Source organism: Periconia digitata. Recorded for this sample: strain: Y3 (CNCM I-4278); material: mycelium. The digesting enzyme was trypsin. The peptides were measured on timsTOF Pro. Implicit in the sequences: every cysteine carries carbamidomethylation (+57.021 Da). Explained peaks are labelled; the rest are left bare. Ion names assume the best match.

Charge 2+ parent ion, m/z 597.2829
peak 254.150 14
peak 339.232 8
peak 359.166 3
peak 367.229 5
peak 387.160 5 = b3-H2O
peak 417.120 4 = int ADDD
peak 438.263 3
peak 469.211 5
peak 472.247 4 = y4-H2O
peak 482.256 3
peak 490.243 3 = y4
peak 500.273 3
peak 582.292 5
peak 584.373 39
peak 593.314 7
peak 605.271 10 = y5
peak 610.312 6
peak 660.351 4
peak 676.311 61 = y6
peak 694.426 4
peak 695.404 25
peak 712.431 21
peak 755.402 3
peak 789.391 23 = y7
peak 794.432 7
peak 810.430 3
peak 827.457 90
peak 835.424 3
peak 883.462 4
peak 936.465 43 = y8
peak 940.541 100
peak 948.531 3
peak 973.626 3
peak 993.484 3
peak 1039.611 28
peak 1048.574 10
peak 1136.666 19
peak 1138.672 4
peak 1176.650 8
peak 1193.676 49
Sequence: EQFIADDDIK (near certain)
Mods: none; Bond coverage: 5 of 9; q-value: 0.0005; Organism: Periconia digitata